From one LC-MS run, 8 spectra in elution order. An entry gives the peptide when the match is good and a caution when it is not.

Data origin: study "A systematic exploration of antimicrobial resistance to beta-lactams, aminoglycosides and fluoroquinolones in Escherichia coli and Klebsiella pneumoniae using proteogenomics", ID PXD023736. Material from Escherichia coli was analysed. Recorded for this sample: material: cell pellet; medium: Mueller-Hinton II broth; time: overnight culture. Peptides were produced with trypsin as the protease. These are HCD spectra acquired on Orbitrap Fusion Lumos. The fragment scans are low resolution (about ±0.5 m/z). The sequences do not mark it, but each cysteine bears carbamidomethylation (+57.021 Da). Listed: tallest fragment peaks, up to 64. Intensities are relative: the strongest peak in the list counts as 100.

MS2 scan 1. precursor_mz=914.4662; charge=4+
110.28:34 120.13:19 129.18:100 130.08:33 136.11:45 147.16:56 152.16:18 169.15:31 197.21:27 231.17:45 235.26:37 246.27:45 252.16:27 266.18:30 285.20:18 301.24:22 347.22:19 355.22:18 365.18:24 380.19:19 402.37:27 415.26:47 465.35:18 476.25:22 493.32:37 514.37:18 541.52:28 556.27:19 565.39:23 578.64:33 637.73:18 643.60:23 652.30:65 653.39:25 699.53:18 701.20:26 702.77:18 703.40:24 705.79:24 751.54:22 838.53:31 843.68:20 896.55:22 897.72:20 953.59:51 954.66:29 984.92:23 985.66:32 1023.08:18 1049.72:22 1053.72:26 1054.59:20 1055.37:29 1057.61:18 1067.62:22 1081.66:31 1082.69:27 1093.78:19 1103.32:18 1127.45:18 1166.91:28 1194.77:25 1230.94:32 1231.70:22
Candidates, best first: {"KHNLPHN(deam)SLNFVFHGGSGSTAQEIKDSVSYGVVK": "35%", "KHNLPHNSLNFVFHGGSGSTAQEIKDSVSYGVVK isolated at M+1": "30%", "KHNLPHNSLN(deam)FVFHGGSGSTAQEIKDSVSYGVVK": "15%", "KHNLPHNSLNFVFHGGSGSTAQ(deam)EIKDSVSYGVVK": "5%"}
Species: Escherichia coli; Precursor neutral mass: 3653.836 Da
Peak annotations for the leading candidate:
110.28 34 imm. H
120.13 19 imm. F
129.18 100 y1-H2O
130.08 33 n/a
136.11 45 imm. Y
147.16 56 y1
152.16 18 n/a
169.15 31 n/a
197.21 27 n/a
231.17 45 n/a
235.26 37 n/a
246.27 45 y2
252.16 27 n/a
266.18 30 b2
285.20 18 n/a
301.24 22 n/a
347.22 19 n/a
355.22 18 n/a
365.18 24 n/a
380.19 19 b3
402.37 27 y4
415.26 47 n/a
465.35 18 b8 2+ or a4
476.25 22 b4-NH3
493.32 37 b4
514.37 18 n/a
541.52 28 y10 2+
556.27 19 n/a
565.39 23 y5
578.64 33 n/a
637.73 18 n/a
643.60 23 n/a
652.30 65 y6 or b11 2+
653.39 25 n/a
699.53 18 n/a
701.20 26 n/a
702.77 18 y21 3+
703.40 24 n/a
705.79 24 n/a
751.54 22 y7
838.53 31 y8
843.68 20 n/a
896.55 22 n/a
897.72 20 n/a
953.59 51 y9
954.66 29 y9 13C
984.92 23 y20 2+
985.66 32 n/a
1023.08 18 n/a
1049.72 22 n/a
1053.72 26 y21 2+
1054.59 20 n/a
1055.37 29 n/a
1057.61 18 n/a
1067.62 22 n/a
1081.66 31 y10
1082.69 27 y10 13C
1093.78 19 b21-H2O 2+
1103.32 18 n/a
1127.45 18 y22 2+
1166.91 28 b22 2+
1194.77 25 y11
1230.94 32 b23 2+
1231.70 22 n/a

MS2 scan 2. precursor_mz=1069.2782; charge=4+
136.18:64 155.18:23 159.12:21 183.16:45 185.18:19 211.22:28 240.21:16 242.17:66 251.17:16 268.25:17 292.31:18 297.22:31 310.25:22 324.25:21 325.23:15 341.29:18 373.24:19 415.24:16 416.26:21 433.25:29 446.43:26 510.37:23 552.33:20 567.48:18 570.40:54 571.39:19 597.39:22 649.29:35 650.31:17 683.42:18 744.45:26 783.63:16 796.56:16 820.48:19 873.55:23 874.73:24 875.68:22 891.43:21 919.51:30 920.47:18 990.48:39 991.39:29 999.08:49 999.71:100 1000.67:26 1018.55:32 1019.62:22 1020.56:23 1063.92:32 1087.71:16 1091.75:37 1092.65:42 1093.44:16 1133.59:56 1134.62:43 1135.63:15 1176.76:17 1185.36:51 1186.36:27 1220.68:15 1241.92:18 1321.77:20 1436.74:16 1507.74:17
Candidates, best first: {"YVDRN(deam)GNVVDYQTGPIIWGEPGTNGQHAFYQLIHQGTK": "35%"}
Precursor neutral mass: 4273.084 Da
Peak annotations:
136.18 64 imm. Y
155.18 23 n/a
159.12 21 imm. W
183.16 45 n/a
185.18 19 n/a
211.22 28 n/a
240.21 16 n/a
242.17 66 n/a
251.17 16 n/a
268.25 17 n/a
292.31 18 n/a
297.22 31 n/a
310.25 22 n/a
324.25 21 n/a
325.23 15 n/a
341.29 18 n/a
373.24 19 n/a
415.24 16 y4-H2O
416.26 21 y4-NH3
433.25 29 y4
446.43 26 n/a
510.37 23 n/a
552.33 20 y5-H2O
567.48 18 b10 2+
570.40 54 y5
571.39 19 y5 13C
597.39 22 n/a
649.29 35 b5
650.31 17 b5 13C
683.42 18 y6
744.45 26 n/a
783.63 16 n/a
796.56 16 y7
820.48 19 b7
873.55 23 n/a
874.73 24 n/a
875.68 22 n/a
891.43 21 n/a
919.51 30 b8
920.47 18 b8 13C
990.48 39 n/a
991.39 29 n/a
999.08 49 y18 2+
999.71 100 n/a
1000.67 26 n/a
1018.55 32 b9
1019.62 22 b9 13C
1020.56 23 n/a
1063.92 32 y19 2+
1087.71 16 y9
1091.75 37 n/a
1092.65 42 n/a
1093.44 16 n/a
1133.59 56 b10
1134.62 43 b10 13C
1135.63 15 n/a
1176.76 17 n/a
1185.36 51 y21 2+
1186.36 27 n/a
1220.68 15 n/a
1241.92 18 n/a
1321.77 20 n/a
1436.74 16 n/a
1507.74 17 b13-H2O

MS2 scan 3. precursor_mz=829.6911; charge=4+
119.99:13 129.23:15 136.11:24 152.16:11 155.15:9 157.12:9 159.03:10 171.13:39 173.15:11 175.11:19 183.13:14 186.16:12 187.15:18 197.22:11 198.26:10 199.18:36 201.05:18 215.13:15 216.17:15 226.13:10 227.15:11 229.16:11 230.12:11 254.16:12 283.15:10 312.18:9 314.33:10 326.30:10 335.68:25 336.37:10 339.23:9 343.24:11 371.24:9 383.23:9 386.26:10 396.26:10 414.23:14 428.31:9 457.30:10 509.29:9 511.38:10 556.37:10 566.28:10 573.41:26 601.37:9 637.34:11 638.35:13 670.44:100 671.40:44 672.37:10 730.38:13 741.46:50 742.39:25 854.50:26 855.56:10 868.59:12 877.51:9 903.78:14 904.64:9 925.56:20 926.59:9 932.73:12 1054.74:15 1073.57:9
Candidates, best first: {"VVNTLGAPIDGKGPLDHDGFSAVEAIAPGVIER isolated at M+1": "40%"}
Precursor neutral mass: 3314.735 Da (M+1 peak)
Peak annotations:
119.99 13 imm. F
129.23 15 n/a
136.11 24 n/a
152.16 11 n/a
155.15 9 n/a
157.12 9 y1-H2O or b3 2+
159.03 10 n/a
171.13 39 a2
173.15 11 n/a
175.11 19 y1
183.13 14 n/a
186.16 12 n/a
187.15 18 n/a
197.22 11 n/a
198.26 10 n/a
199.18 36 b2
201.05 18 n/a
215.13 15 n/a
216.17 15 n/a
226.13 10 n/a
227.15 11 n/a
229.16 11 n/a
230.12 11 n/a
254.16 12 n/a
283.15 10 n/a
312.18 9 n/a
314.33 10 n/a
326.30 10 n/a
335.68 25 y6 2+
336.37 10 n/a
339.23 9 n/a
343.24 11 n/a
371.24 9 y7 2+
383.23 9 n/a
386.26 10 a4
396.26 10 b4-H2O
414.23 14 b4
428.31 9 n/a
457.30 10 n/a
509.29 9 b5-H2O
511.38 10 n/a
556.37 10 y5-NH3 or a6
566.28 10 n/a
573.41 26 y5
601.37 9 n/a
637.34 11 n/a
638.35 13 b7-NH3
670.44 100 y6
671.40 44 y6 13C
672.37 10 n/a
730.38 13 n/a
741.46 50 y7
742.39 25 y7 13C
854.50 26 y8
855.56 10 y8 13C
868.59 12 n/a
877.51 9 n/a
903.78 14 n/a
904.64 9 n/a
925.56 20 y9
926.59 9 y9 13C
932.73 12 n/a
1054.74 15 y10
1073.57 9 n/a

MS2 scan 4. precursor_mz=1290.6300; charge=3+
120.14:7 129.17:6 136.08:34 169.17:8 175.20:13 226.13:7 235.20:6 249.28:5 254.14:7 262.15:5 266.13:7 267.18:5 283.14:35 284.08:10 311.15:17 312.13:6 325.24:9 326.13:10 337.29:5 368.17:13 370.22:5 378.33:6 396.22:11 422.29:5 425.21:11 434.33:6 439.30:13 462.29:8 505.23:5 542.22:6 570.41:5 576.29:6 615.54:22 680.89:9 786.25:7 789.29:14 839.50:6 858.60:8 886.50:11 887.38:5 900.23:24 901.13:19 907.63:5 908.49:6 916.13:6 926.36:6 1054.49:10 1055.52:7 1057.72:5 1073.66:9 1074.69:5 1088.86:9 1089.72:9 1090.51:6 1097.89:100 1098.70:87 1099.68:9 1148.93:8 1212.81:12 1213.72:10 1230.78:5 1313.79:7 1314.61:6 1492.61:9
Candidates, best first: {"YFNPVGAHPSGDMGEDPQGIPNNLMPYIAQVAVGRR isolated at M+2": "70%", "YFNPVGAHPSGDMGEDPQGIPNN(deam)LMPYIAQVAVGRR isolated at M+1": "5%", "YFNPVGAHPSGDMGEDPQGIPN(deam)NLMPYIAQVAVGRR isolated at M+1": "5%"}
Precursor neutral mass: 3868.868 Da (M+2 peak)
Peak annotations for the leading candidate:
120.14 7 imm. F
129.17 6 n/a
136.08 34 imm. Y
169.17 8 n/a
175.20 13 y1
226.13 7 n/a
235.20 6 n/a
249.28 5 n/a
254.14 7 n/a
262.15 5 n/a
266.13 7 n/a
267.18 5 n/a
283.14 35 a2
284.08 10 n/a
311.15 17 b2
312.13 6 n/a
325.24 9 n/a
326.13 10 n/a
337.29 5 n/a
368.17 13 n/a
370.22 5 y3-H2O
378.33 6 n/a
396.22 11 n/a
422.29 5 n/a
425.21 11 b3
434.33 6 n/a
439.30 13 n/a
462.29 8 n/a
505.23 5 b4-NH3
542.22 6 n/a
570.41 5 n/a
576.29 6 n/a
615.54 22 y11 2+
680.89 9 y12 2+
786.25 7 n/a
789.29 14 n/a
839.50 6 y8-NH3
858.60 8 a8
886.50 11 b8
887.38 5 b8 13C
900.23 24 y16 2+
901.13 19 n/a
907.63 5 n/a
908.49 6 n/a
916.13 6 n/a
926.36 6 n/a
1054.49 10 n/a
1055.52 7 n/a
1057.72 5 n/a
1073.66 9 n/a
1074.69 5 n/a
1088.86 9 n/a
1089.72 9 n/a
1090.51 6 n/a
1097.89 100 y20 2+
1098.70 87 n/a
1099.68 9 n/a
1148.93 8 n/a
1212.81 12 y11-NH3
1213.72 10 y11-NH3 13C
1230.78 5 n/a
1313.79 7 y24 2+
1314.61 6 n/a
1492.61 9 n/a

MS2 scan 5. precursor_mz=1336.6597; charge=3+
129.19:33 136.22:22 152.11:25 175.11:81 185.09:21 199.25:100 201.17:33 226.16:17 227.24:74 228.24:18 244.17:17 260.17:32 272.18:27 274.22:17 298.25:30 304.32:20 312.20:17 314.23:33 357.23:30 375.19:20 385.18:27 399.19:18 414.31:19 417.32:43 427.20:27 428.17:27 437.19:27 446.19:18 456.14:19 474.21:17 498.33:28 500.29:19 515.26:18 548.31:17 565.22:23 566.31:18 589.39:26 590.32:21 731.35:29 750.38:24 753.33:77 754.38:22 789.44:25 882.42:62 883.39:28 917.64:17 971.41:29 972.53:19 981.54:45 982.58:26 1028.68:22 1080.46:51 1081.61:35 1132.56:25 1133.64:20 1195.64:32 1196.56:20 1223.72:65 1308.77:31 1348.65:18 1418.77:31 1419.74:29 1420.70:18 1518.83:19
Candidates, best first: {"LIAEAMDKVGKEGVITVEDGTGLQDELDVVEGMQFDR isolated at M+1": "90%"}
PTMs: none; Chemical formula: C171H280N44O62S2; Calculated mass: 4005.9551 Da; Species: Escherichia coli; Precursor neutral mass: 4006.957 Da (M+1 peak); Order not shown by the fragments: M6-V9, G10-E26, G32-M33, F35-D36
Peak annotations:
129.19 33 n/a
136.22 22 n/a
152.11 25 n/a
175.11 81 y1
185.09 21 n/a
199.25 100 a2
201.17 33 n/a
226.16 17 n/a
227.24 74 b2
228.24 18 n/a
244.17 17 n/a
260.17 32 n/a
272.18 27 y2-H2O
274.22 17 n/a
298.25 30 b3
304.32 20 n/a
312.20 17 n/a
314.23 33 n/a
357.23 30 n/a
375.19 20 n/a
385.18 27 n/a
399.19 18 n/a
414.31 19 n/a
417.32 43 n/a
427.20 27 b4
428.17 27 n/a
437.19 27 y3
446.19 18 n/a
456.14 19 n/a
474.21 17 n/a
498.33 28 b5
500.29 19 n/a
515.26 18 n/a
548.31 17 y4-NH3
565.22 23 y4
566.31 18 n/a
589.39 26 n/a
590.32 21 n/a
731.35 29 n/a
750.38 24 n/a
753.33 77 y6
754.38 22 y6 13C
789.44 25 n/a
882.42 62 y7
883.39 28 y7 13C
917.64 17 n/a
971.41 29 b9
972.53 19 b9 13C
981.54 45 y8
982.58 26 y8 13C
1028.68 22 b20 2+ or b10
1080.46 51 y9
1081.61 35 y9 13C
1132.56 25 n/a
1133.64 20 n/a
1195.64 32 y10
1196.56 20 y10 13C
1223.72 65 n/a
1308.77 31 y11
1348.65 18 n/a
1418.77 31 n/a
1419.74 29 n/a
1420.70 18 n/a
1518.83 19 y28 2+

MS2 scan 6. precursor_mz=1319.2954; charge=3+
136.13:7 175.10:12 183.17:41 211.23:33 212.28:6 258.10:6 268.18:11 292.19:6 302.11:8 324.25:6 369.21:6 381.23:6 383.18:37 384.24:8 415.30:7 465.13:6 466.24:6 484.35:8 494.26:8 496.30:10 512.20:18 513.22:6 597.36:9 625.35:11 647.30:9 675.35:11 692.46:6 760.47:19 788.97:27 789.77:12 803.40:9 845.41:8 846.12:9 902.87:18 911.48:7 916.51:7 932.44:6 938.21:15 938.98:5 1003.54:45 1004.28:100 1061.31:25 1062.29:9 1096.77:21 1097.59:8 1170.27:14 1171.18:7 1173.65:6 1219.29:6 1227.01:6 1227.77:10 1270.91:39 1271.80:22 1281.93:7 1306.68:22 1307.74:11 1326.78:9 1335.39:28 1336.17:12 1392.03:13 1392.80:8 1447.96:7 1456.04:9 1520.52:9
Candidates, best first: {"LPLGDEYQEQLESN(deam)FADMANIGGRPGGAITAGCFLSR": "40%", "LPLGDEYQEQLESNFADMAN(deam)IGGRPGGAITAGCFLSR": "25%", "LPLGDEYQEQLESNFADMANIGGRPGGAITAGCFLSR isolated at M+1": "20%"}
Species: Escherichia coli; Precursor neutral mass: 3954.864 Da
Peak annotations for the leading candidate:
136.13 7 imm. Y
175.10 12 y1
183.17 41 a2
211.23 33 b2
212.28 6 n/a
258.10 6 n/a
268.18 11 n/a
292.19 6 n/a
302.11 8 n/a
324.25 6 b3
369.21 6 n/a
381.23 6 b4
383.18 37 n/a
384.24 8 n/a
415.30 7 n/a
465.13 6 n/a
466.24 6 n/a
484.35 8 n/a
494.26 8 n/a
496.30 10 b5
512.20 18 n/a
513.22 6 n/a
597.36 9 a6
625.35 11 b6
647.30 9 n/a
675.35 11 n/a
692.46 6 n/a
760.47 19 y15 2+ or a7
788.97 27 y16 2+
789.77 12 n/a
803.40 9 n/a
845.41 8 y17 2+
846.12 9 n/a
902.87 18 y18 2+
911.48 7 y8
916.51 7 b8
932.44 6 n/a
938.21 15 y19 2+
938.98 5 n/a
1003.54 45 y20 2+
1004.28 100 n/a
1061.31 25 y21 2+
1062.29 9 n/a
1096.77 21 y22 2+
1097.59 8 n/a
1170.27 14 y23 2+
1171.18 7 n/a
1173.65 6 b10
1219.29 6 n/a
1227.01 6 n/a
1227.77 10 y24 2+
1270.91 39 y25 2+
1271.80 22 n/a
1281.93 7 y36 3+
1306.68 22 y13
1307.74 11 y13 13C
1326.78 9 y26-H2O 2+
1335.39 28 n/a
1336.17 12 n/a
1392.03 13 y27 2+
1392.80 8 n/a
1447.96 7 n/a
1456.04 9 y28 2+
1520.52 9 y29 2+

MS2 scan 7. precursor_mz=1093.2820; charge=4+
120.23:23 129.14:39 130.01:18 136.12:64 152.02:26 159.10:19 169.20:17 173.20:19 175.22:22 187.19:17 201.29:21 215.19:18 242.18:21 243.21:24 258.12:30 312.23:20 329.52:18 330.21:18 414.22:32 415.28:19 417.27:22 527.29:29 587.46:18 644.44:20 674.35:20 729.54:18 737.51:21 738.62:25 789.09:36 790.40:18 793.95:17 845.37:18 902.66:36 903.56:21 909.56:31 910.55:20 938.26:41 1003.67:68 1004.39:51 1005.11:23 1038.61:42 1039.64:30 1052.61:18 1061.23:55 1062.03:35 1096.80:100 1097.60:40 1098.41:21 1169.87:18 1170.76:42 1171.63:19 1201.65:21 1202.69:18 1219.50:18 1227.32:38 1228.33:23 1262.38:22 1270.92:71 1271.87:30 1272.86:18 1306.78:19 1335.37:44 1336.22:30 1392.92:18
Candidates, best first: {"AWRLPLGDEYQEQLESNFADMANIGGRPGGAITAGCFLSR isolated at M+2": "90%", "AWRLPLGDEYQEQLESN(deam)FADMANIGGRPGGAITAGCFLSR isolated at M+1": "5%"}
PTMs: only the fixed ones; Chemical formula: C190H291N55O60S2; Calculated mass: 4367.0852 Da; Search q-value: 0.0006; Species: Escherichia coli; Precursor neutral mass: 4369.099 Da (M+2 peak); Order not shown by the fragments: A1-W2, P5-L6, G7-D8, Q11-Q13, G25-R27, P28-S39
Peak annotations for the leading candidate:
120.23 23 n/a
129.14 39 n/a
130.01 18 n/a
136.12 64 imm. Y
152.02 26 n/a
159.10 19 imm. W
169.20 17 n/a
173.20 19 n/a
175.22 22 y1
187.19 17 n/a
201.29 21 n/a
215.19 18 n/a
242.18 21 n/a
243.21 24 n/a
258.12 30 b2
312.23 20 n/a
329.52 18 n/a
330.21 18 n/a
414.22 32 b3
415.28 19 n/a
417.27 22 n/a
527.29 29 b4
587.46 18 n/a
644.44 20 n/a
674.35 20 n/a
729.54 18 n/a
737.51 21 b6
738.62 25 n/a
789.09 36 y16 2+
790.40 18 n/a
793.95 17 b13 2+
845.37 18 y17 2+
902.66 36 y18 2+
903.56 21 n/a
909.56 31 b8
910.55 20 b8 13C
938.26 41 y19 2+
1003.67 68 y20 2+
1004.39 51 n/a
1005.11 23 n/a
1038.61 42 b9
1039.64 30 b9 13C
1052.61 18 n/a
1061.23 55 y21 2+
1062.03 35 n/a
1096.80 100 y22 2+
1097.60 40 n/a
1098.41 21 n/a
1169.87 18 y23 2+
1170.76 42 n/a
1171.63 19 n/a
1201.65 21 b10
1202.69 18 b10 13C
1219.50 18 n/a
1227.32 38 y24 2+
1228.33 23 n/a
1262.38 22 n/a
1270.92 71 y25 2+
1271.87 30 n/a
1272.86 18 n/a
1306.78 19 y13
1335.37 44 y26 2+
1336.22 30 n/a
1392.92 18 n/a

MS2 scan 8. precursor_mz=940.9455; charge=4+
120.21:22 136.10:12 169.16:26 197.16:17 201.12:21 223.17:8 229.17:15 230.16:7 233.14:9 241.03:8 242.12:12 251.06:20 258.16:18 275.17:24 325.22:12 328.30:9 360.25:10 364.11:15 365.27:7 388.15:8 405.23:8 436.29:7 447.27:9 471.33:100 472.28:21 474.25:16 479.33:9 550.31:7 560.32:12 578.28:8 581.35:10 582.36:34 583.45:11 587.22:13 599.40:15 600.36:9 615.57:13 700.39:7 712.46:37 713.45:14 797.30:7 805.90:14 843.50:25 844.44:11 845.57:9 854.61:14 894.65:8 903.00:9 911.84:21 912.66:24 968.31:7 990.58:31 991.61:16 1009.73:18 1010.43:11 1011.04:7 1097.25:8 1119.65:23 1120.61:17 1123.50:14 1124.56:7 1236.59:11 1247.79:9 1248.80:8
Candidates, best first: {"YSMPVPMMN(deam)IINGGEHADNNVDIQEFMIQPVGAK": "30%", "YSMPVPMMNIIN(deam)GGEHADNNVDIQEFMIQPVGAK": "25%", "YSMPVPMMNIINGGEHADNNVDIQEFMIQPVGAK isolated at M+1": "15%", "YSMPVPMMNIINGGEHADNN(deam)VDIQEFMIQPVGAK": "5%"}
Precursor neutral mass: 3759.753 Da
Peak annotations for the leading candidate:
120.21 22 imm. F
136.10 12 imm. Y
169.16 26 n/a
197.16 17 n/a
201.12 21 y2-NH3
223.17 8 a2
229.17 15 n/a
230.16 7 n/a
233.14 9 b2-H2O
241.03 8 n/a
242.12 12 n/a
251.06 20 b2
258.16 18 y3-NH3
275.17 24 y3
325.22 12 n/a
328.30 9 n/a
360.25 10 n/a
364.11 15 b3-H2O
365.27 7 n/a
388.15 8 n/a
405.23 8 n/a
436.29 7 n/a
447.27 9 n/a
471.33 100 y5
472.28 21 y5 13C
474.25 16 n/a
479.33 9 b4
550.31 7 a5
560.32 12 b5-H2O or y10 2+
578.28 8 b5
581.35 10 y6-H2O
582.36 34 y6-NH3
583.45 11 y6-NH3 13C
587.22 13 n/a
599.40 15 y6
600.36 9 n/a
615.57 13 n/a
700.39 7 n/a
712.46 37 y7
713.45 14 y7 13C
797.30 7 n/a
805.90 14 n/a
843.50 25 y8
844.44 11 y8 13C
845.57 9 n/a
854.61 14 n/a
894.65 8 n/a
903.00 9 n/a
911.84 21 n/a
912.66 24 n/a
968.31 7 n/a
990.58 31 y9
991.61 16 y9 13C
1009.73 18 n/a
1010.43 11 n/a
1011.04 7 n/a
1097.25 8 n/a
1119.65 23 y10
1120.61 17 y10 13C
1123.50 14 n/a
1124.56 7 n/a
1236.59 11 n/a
1247.79 9 y11
1248.80 8 y11 13C